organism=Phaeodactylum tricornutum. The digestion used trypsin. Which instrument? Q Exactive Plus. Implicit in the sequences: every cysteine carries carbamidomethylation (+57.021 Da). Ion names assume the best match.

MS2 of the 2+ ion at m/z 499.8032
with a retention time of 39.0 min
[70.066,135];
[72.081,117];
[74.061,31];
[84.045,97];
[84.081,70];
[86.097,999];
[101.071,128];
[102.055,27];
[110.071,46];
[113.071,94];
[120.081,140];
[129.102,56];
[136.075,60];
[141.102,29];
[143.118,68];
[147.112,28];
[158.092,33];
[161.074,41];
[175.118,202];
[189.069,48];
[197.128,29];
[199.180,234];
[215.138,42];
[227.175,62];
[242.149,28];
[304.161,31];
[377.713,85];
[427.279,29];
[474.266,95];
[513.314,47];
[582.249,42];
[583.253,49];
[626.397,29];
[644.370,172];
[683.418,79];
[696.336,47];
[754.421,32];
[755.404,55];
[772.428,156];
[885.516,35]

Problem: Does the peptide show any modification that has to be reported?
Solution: None to report.

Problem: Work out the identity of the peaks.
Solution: [(175.118, "y1"), (304.161, "y2"), (474.266, "y4"), (644.370, "y6"), (772.428, "y7"), (885.516, "y8"), (227.175, "b2"), (158.092, "y1-NH3"), (754.421, "y7-H2O"), (755.404, "y7-NH3"), (377.713, "y7-H2O++"), (199.180, "a2"), (242.149, "LQ internal"), (84.045, "immonium E-H2O"), (86.097, "immonium L/I"), (101.071, "immonium Q"), (102.055, "immonium E")]

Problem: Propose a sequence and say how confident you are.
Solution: ILQGIGIER, very strong

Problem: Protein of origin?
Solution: Large ribosomal subunit protein bL19c (rpl19, A0T0C7), residues 69 to 77.

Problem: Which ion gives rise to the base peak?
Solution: For m/z 86.097, the assignment is immonium L/I: the immonium ion of leucine or isoleucine.

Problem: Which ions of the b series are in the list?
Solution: b2.

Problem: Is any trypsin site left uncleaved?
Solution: No, none.